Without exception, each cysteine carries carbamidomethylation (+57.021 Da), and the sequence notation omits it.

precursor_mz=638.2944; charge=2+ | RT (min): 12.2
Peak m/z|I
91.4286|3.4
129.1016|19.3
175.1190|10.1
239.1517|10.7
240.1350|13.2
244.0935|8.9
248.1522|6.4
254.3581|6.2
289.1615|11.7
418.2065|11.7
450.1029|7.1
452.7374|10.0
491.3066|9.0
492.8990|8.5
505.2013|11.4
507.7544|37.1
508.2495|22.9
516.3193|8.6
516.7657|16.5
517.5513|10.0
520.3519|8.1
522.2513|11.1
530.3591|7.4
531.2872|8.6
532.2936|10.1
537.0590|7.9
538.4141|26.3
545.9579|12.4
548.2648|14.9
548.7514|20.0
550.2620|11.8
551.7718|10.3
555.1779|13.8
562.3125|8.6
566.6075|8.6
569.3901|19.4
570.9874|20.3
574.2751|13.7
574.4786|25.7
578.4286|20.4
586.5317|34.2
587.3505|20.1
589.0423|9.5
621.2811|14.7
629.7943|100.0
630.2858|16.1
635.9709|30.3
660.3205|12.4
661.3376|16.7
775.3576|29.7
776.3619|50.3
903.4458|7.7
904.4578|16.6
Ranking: {"EDQKDEIENR": 0.90}
Modifications: none
Chemical formula: C50H82N16O23
Calculated mass: 1274.5739 Da
Share of listed intensity explained: 9%
Cleavages seen: 6 of 9
Precursor neutral mass: 1274.574 Da
Order taken from the database: E1-Q3, D5-E6
Peak assignments: 775.3576 -> y6, 289.1615 -> y2, 418.2065 -> y3, 175.1190 -> y1, 531.2872 -> y4, 903.4458 -> y7

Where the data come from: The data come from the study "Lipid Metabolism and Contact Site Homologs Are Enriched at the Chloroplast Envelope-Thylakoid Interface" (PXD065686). This one is from Lathyrus oleraceus. Sample conditions: material: chloroplast membrane fraction; extract: sucrose gradient membrane fraction, in-gel tryptic digest. The proteins underwent trypsin digestion. MS used: Orbitrap Eclipse.